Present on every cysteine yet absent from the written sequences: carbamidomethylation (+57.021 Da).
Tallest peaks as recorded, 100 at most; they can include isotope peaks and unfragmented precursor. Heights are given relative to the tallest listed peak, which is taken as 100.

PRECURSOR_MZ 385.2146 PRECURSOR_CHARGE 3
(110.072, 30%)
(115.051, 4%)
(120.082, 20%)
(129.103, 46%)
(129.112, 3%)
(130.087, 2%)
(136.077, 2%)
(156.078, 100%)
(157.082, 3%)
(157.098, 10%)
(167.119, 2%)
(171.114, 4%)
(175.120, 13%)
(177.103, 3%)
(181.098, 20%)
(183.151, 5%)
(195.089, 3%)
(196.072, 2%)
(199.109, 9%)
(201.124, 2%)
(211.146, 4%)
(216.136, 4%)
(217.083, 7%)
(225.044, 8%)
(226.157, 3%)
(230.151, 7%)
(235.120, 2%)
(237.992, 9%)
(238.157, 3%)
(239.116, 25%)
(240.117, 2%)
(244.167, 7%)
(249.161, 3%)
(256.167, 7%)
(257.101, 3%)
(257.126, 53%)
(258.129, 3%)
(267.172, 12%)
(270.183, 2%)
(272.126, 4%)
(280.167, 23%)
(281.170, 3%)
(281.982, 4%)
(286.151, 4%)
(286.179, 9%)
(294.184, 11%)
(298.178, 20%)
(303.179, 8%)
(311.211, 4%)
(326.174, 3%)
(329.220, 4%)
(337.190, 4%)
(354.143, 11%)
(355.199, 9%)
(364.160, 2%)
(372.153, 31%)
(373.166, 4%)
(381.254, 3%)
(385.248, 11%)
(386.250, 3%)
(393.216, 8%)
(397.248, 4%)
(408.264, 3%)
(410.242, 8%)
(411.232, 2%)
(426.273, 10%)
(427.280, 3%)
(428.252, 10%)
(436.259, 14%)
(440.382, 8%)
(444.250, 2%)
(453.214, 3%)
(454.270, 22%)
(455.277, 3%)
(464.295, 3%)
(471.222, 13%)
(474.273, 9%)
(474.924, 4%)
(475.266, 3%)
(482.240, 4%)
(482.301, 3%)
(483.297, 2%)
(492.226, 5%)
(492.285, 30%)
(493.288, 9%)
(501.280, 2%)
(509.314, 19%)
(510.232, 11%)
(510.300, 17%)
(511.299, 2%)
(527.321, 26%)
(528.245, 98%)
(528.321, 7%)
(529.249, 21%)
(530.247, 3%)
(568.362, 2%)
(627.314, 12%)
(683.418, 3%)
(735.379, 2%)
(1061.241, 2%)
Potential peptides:
1. TKPTVVGVDTH (confidence 0.99)
Mods: none; Formula: C50H84N14O17; Precursor error: +7.0 ppm; From protein: Uncharacterized protein C10orf55 (C10orf55, Q5SWW7); Protein positions: 14-24; Organism: Homo sapiens; Precursor neutral mass: 1152.622 Da
Fragment matches: 110.072 is imm(H), 129.103 is internal-VG-CO, 156.078 is y1+, 157.082 is y1+ isotope, 157.098 is internal-VG, 171.114 is internal-PT-CO, 181.098 is internal-PT-H2O, 199.109 is internal-PT, 201.124 is internal-TV, 217.083 is internal-DT, 226.157 is internal-KP, 230.151 is b2+, 239.116 is y2-H2O+, 240.117 is y2-H2O+ isotope, 256.167 is internal-VVG, 257.126 is y2+, 258.129 is y2+ isotope, 272.126 is internal-GVD, 280.167 is internal-PTV-H2O, 281.170 is internal-PTV-H2O isotope, 298.178 is internal-PTV, 354.143 is y3-H2O+, 372.153 is y3+, 397.248 is internal-PTVV, 410.242 is b4-H2O+, 426.273 is internal-KPTV, 427.280 is internal-KPTV isotope, 428.252 is b4+, 453.214 is y4-H2O+, 454.270 is internal-PTVVG, 455.277 is internal-PTVVG isotope, 471.222 is y4+, 509.314 is b5-H2O+, 510.232 is y5-H2O+, 510.300 is b5-NH3+, 511.299 is b5-NH3+ isotope, 527.321 is b5+, 528.245 is y5+, 528.321 is b5+ isotope, 529.249 is y5+ isotope, 627.314 is y6+, 683.418 is b7+

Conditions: Sample from Homo sapiens. Fragmentation used: HCD.